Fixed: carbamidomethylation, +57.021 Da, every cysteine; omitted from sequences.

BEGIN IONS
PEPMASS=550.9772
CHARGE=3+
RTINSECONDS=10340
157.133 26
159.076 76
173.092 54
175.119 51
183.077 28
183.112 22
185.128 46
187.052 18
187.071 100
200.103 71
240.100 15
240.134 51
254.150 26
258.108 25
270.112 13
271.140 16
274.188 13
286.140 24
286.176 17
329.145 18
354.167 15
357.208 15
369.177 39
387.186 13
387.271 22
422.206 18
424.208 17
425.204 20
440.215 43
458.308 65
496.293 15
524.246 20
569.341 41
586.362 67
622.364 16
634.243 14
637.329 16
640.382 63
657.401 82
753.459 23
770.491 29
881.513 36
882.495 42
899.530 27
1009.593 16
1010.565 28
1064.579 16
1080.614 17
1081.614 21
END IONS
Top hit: DAVT(-h2o)ALAQELAQAIVR
Probability correct: 70%
Alternative assignments: DAVTALAQE(-h2o)LAQAIVR, probability 5%; none of these, probability 25%
Observed mass: 1649.910 Da
Fragment annotation, taking the likeliest candidate: 175.119 y1 +R, 274.188 y2 +V, 387.271 y3 +I, 458.308 y4 +A, 586.362 y5 +Q, 657.401 y6 +A, 770.491 y7 +L, 899.530 y8 +E, 187.071 b2 +DA, 286.140 b3 +V, 369.177 b4 +T(-h2o), 440.215 b5 +A, 569.341 y5-NH3, 640.382 y6-NH3, 753.459 y7-NH3, 881.513 y8-H2O, 882.495 y8-NH3, 1010.565 y9-NH3, 1080.614 y10-H2O, 422.206 b5-H2O, 159.076 a2, 157.133 int AL-CO, 183.112 int VT(-h2o), 185.128 int AL, 200.103 int AQ, 254.150 int AVT(-h2o), 258.108 int QE, 271.140 int AQA, 329.145 int AQE, 1081.614 y10-H2O isotope

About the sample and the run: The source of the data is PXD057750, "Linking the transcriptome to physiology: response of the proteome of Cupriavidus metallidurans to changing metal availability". Species of origin: Cupriavidus metallidurans CH34. Experimental condition: medium: Tris-buffered mineral salt medium with sodium gluconate. Digest: trypsin. MS instrument: Orbitrap Exploris 480 | fragmentation: HCD.